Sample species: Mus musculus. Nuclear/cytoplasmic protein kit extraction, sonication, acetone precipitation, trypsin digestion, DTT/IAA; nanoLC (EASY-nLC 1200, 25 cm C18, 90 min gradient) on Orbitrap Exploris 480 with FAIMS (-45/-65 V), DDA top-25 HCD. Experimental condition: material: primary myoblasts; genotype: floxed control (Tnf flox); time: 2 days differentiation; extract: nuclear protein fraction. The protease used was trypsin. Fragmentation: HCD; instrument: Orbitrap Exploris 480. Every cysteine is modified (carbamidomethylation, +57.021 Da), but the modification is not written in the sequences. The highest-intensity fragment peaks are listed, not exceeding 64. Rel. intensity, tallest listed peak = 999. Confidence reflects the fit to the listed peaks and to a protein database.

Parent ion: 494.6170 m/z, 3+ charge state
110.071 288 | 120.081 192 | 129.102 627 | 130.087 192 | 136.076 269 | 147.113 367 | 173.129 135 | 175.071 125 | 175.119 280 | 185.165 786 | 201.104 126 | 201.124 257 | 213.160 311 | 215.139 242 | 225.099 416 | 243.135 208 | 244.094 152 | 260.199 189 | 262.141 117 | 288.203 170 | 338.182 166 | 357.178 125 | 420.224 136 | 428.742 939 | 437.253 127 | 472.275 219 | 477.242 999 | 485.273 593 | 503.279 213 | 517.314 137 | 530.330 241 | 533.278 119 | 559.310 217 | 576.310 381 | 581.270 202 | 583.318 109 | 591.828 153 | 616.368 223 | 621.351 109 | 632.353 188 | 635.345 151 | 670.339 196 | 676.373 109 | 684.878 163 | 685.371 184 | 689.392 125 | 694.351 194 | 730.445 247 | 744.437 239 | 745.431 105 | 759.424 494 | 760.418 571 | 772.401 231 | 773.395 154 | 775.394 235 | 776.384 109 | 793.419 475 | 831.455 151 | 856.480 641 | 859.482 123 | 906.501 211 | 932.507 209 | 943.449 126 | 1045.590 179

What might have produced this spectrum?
{"LVSHLTSQLNELK": 0.99}

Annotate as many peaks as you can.
Imm-H at 110.071; y1-H2O at 129.102; y1-NH3 at 130.087; y1 at 147.113; a2 at 185.165; b2 at 213.160; y2 at 260.199; internal SHL at 338.182; internal LNE at 357.178; b4 at 437.253; y4-H2O at 485.273; y4 at 503.279; y10-NH3(2+) at 583.318; y10(2+) at 591.828; y5 at 616.368; y11(2+) at 635.345; y12(2+) at 684.878; y7 at 831.455; y8 at 932.507; y9 at 1045.590
Likely interfering peptide: MPSLSPIDK [z=2] - y2 at 262.141; y4 at 472.275; y5 at 559.310; y7 at 759.424; y8 at 856.480